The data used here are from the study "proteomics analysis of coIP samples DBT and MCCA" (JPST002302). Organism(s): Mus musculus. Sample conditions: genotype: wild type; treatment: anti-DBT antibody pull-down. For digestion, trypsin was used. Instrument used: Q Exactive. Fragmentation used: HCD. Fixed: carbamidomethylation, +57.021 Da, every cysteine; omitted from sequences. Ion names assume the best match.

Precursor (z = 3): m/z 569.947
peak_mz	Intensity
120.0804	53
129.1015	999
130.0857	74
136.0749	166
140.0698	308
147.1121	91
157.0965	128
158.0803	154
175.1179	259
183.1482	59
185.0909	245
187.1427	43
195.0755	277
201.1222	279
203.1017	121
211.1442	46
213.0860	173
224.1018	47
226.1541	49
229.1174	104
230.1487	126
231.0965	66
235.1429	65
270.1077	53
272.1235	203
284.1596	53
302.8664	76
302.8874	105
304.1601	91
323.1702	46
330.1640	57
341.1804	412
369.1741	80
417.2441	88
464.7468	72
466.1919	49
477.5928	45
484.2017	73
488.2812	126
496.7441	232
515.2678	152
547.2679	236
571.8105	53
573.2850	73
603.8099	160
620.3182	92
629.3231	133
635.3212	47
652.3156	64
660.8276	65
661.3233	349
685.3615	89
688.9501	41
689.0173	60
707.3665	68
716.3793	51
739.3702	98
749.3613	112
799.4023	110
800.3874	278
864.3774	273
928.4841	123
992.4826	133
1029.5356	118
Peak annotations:
mz,ion
175.12,y1 +R
304.16,y2 +Q(deam)
417.24,y3 +L
488.28,y4 +A
635.32,y5 +M(ox)
749.36,y6 +N
864.38,y7 +D
992.48,y8 +K
496.74,y8^2
547.27,y9^2 +T
603.81,y10^2 +L
661.32,y11^2 +D
739.37,y13^2 +GV
231.10,b2 +ET
685.36,y6-CH4SO
800.39,y7-CH4SO
928.48,y8-CH4SO
464.75,y8-CH4SO^2
1029.54,y9-CH4SO
515.27,y9-CH4SO^2
571.81,y10-CH4SO^2
629.32,y11-CH4SO^2
652.32,y11-H2O^2
707.37,y13-CH4SO^2
213.09,b2-H2O
270.11,b3-H2O
369.17,b4-H2O
484.20,b5-H2O
203.10,a2
272.12,internal GVD
330.16,internal DLT
Matches: {"ETGVDLTKDNM(ox)ALQ(deam)R": "secure"}
PTMs: oxidation on M11 and deamidation on Q14 | Molecular formula: C69H118N20O28S | Calculated mass: 1706.8145 Da | Backbone bonds with an ion: 12 of 14 | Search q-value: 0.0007 | Species: Mus musculus | Precursor neutral mass: 1706.819 Da